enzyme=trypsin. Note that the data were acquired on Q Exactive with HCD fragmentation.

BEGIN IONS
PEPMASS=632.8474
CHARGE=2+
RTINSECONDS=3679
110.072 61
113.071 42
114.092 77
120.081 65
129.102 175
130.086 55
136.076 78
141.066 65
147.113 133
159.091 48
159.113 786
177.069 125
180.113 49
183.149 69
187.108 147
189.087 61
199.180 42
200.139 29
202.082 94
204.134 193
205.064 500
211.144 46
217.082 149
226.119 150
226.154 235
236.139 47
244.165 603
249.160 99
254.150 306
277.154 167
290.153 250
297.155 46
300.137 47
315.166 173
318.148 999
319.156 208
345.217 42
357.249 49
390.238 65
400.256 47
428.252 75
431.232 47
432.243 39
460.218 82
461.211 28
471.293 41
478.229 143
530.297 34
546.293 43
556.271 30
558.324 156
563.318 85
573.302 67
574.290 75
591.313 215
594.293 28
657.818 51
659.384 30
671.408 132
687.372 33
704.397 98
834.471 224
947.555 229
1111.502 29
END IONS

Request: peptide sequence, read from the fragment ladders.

Charge 2+ and m/z 632.8474 put the neutral mass of the precursor at 1263.680 Da.

Reading the y ions from the C-terminus, with water plus a proton (19.018) as the start:
y1 147.113: +128.095 = K
y2 244.165: +97.052 = P
y3 357.249: +113.084 = L/I
y4 471.293: +114.044 = N
y5 558.324: +87.031 = S
y6 671.408: +113.084 = L/I
y7 834.471: +163.063 = Y
y8 947.555: +113.084 = L/I
Intact peptide (MH+) less the final y ion: 317.13 = tentatively M + W, order unknown

b series, read from the N-terminus, starting from a proton (1.007):
b2 205.064: +204.057 = tentatively C + T, or G + M(+15.99), order unknown
b3 318.148: +113.084 = L/I
b4 431.232: +113.084 = L/I
b5 594.293: +163.061 = Y

Sequence with mass gaps: (204.057 Da)LLYLSNLPK. Mass does not tell L from I, so L stands for either.

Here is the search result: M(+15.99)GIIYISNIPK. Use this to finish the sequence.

M(+15.99)G weighs 204.057, for the gap of 204.057.
The whole peptide comes to 1263.690 Da, against 1263.680 measured.

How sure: high
Matched peaks:
- y1-H2O, 129.102
- y1-NH3, 130.086
- imm Y, 136.076
- b2-CH4SO, 141.066
- y1, 147.113
- a2, 177.069
- int IP-CO, 183.149
- int SN, 202.082
- b2, 205.064
- int IP, 211.144
- y2-H2O, 226.154
- y2, 244.165
- int IY-CO, 249.160
- b3-CH4SO, 254.150
- int IY, 277.154
- a3, 290.153
- int ISN-H2O, 297.155
- b3-H2O, 300.137
- int ISN, 315.166
- b3, 318.148
- y3, 357.249
- int IIY, 390.238
- int ISNI, 428.252
- b4, 431.232
- y4, 471.293
- int YISN, 478.229
- b5-CH4SO, 530.297
- y5, 558.324
- b5, 594.293
- y6, 671.408
- y7, 834.471
- y8, 947.555